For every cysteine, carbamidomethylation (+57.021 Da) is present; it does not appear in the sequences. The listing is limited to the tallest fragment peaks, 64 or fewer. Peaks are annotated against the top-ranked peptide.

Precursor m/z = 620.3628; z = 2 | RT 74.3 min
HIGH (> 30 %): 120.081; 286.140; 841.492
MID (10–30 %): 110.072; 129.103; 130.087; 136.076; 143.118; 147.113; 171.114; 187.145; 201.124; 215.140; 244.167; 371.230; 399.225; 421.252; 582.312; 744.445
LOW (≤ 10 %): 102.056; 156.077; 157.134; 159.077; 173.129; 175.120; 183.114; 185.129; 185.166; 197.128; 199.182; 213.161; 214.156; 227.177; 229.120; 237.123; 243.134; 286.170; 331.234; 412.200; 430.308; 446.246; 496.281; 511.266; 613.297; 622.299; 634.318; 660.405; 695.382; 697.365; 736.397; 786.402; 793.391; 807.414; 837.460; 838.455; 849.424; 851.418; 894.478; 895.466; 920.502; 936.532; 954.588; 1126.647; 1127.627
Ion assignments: 129.10: y1-H2O+ | 130.09: y1-NH3+ | 143.12: a2+ | 147.11: y1+ | 157.13: internal-AI-CO | 171.11: b2+ | 185.13: internal-AI | 201.12: internal-DL-CO | 229.12: internal-DL | 286.14: b3+ | 331.23: y3+ | 371.23: a4+ | 399.23: b4+ | 412.20: internal-PWQ | 421.25: y7++ | 430.31: y4+ | 496.28: b5+ | 511.27: internal-PWQV | 744.45: y6+ | 793.39: b7-NH3+ | 841.49: y7+ | 954.59: y8+ | 1126.65: y10+
Top hit: LGDLPWQVAIK
Chance of being right: 99%
Next best: none in contention
PTMs: none; Molecular formula: C59H94N14O15; Precursor error: +7.0 ppm; Explained intensity: 57%; Backbone bonds with an ion: 8 of 10; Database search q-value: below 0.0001; Source protein: Complement factor I (CFI, P05156); Precursor neutral mass: 1238.711 Da; Termini: one end was not made by the enzyme; Order not fixed by the main ion series: W6-Q7, A9-I10

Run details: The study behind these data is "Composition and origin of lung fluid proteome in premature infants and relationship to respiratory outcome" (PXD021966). The material is from Homo sapiens. Recorded for this sample: material: tracheal aspirate; clinical group: intubated premature infant with lung injury. Proteolysis was carried out with trypsin. Spectra were recorded on Q Exactive using HCD fragmentation.